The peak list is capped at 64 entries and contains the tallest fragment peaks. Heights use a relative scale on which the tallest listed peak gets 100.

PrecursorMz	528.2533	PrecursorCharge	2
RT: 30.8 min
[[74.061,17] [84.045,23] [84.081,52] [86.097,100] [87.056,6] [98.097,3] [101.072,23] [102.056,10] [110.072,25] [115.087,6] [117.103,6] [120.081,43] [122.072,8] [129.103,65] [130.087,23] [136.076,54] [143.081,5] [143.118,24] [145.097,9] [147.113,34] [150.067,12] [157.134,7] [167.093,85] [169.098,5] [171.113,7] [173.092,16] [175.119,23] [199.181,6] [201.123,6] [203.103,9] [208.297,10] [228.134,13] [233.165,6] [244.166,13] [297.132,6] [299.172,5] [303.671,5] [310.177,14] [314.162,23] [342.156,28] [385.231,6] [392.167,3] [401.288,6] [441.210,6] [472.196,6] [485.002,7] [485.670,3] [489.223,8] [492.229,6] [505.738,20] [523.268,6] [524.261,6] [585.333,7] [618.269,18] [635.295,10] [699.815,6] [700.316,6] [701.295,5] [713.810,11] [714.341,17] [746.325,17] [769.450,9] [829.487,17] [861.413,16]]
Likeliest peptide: H(+57.02)FFEQYK, 80% or (+57.02)-HFFEQYK, 10%
The peaks do not settle the modification site.
Observed mass: 1054.492 Da
Matched peaks (first sequence):
84.05 → immonium E-H2O
84.08 → immonium K-NH3
101.07 → immonium Q
102.06 → immonium E
110.07 → immonium H
120.08 → immonium F
129.10 → y1-H2O
130.09 → y1-NH3
136.08 → immonium Y
147.11 → y1
167.09 → a1
310.18 → y2
314.16 → a2
342.16 → b2
489.22 → b3
618.27 → b4
714.34 → y5
746.33 → b5
861.41 → y6

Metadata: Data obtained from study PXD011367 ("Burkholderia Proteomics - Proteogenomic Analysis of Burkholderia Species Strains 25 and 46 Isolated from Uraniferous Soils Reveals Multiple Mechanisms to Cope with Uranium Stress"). Species: Burkholderia sp. H5.7(2011). Recorded for this sample: strain: SRS-46; genome: SAMN08567954; material: cells; treatment: uranyl nitrate; dose: 1000 µM uranium; time: 1 day; medium: 4 M medium with 0.04% yeast extract. Enzymatic digestion was performed using trypsin. For these measurements the instrument was Q Exactive.